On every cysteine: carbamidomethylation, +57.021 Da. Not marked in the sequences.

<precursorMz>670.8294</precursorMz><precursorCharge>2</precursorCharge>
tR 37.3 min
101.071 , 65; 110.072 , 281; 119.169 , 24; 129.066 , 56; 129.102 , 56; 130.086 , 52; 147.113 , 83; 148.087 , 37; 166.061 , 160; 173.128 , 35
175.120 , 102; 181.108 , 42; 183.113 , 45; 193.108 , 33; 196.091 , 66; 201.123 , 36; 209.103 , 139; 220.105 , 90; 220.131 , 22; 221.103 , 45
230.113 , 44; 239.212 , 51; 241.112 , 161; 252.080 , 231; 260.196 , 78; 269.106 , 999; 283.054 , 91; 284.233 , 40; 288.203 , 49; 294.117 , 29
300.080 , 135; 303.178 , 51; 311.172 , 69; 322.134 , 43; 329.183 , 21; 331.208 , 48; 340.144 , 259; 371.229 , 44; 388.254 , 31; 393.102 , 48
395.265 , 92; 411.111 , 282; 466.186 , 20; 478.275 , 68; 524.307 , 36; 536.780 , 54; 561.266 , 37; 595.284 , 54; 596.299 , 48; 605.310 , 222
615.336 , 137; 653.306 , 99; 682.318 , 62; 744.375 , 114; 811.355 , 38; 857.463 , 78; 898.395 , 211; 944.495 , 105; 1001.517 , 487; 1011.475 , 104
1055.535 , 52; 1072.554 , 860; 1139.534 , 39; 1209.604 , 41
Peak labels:
- y_1 +R, 175.120
- y_3 +GV, 331.208
- y_4 +F, 478.275
- y_5 +H, 615.336
- y_6 +E, 744.375
- y_7 +I, 857.463
- y_8 +S, 944.495
- y_9 +G, 1001.517
- y_10 +A, 1072.554
- y_10++, 536.780
- y_11 +H, 1209.604
- y_11++, 605.310
- b_2 +MH, 269.106
- b_3 +A, 340.144
- y_10-NH3, 1055.535
- y_11-H2O++, 596.299
- b_3-H2O, 322.134
- b_5-H2O, 466.186
- a_2, 241.112
- internal AG-CO, 101.071
- internal AG, 129.066
- internal SI-CO, 173.128
- internal HA-CO, 181.108
- internal SI-H2O, 183.113
- internal SI, 201.123
- internal HA, 209.103
- internal AGSI, 329.183
- imm H, 110.072
Likeliest peptide: MHAGSIEHFGVR
Estimated confidence: secure
Other contenders: -
PTMs: none
Chemical formula: C58H89N19O16S
Error: -1.0 ppm
Bond coverage: 10 of 11
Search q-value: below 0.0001
From protein: Ryanodine receptor (RyR, Q24498)
Position in protein: 1138-1149
Organism: Drosophila melanogaster
Neutral mass: 1339.644 Da

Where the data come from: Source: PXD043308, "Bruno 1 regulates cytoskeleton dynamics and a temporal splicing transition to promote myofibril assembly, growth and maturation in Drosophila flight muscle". This sample is of Drosophila melanogaster origin. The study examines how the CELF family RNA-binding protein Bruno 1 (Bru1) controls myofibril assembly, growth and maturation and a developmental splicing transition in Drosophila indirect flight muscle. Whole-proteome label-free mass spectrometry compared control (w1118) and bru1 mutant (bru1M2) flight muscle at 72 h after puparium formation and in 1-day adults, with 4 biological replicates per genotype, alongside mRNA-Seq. Peptides were produced with trypsin as the protease. Mass spectrometer Q Exactive HF, fragmentation HCD.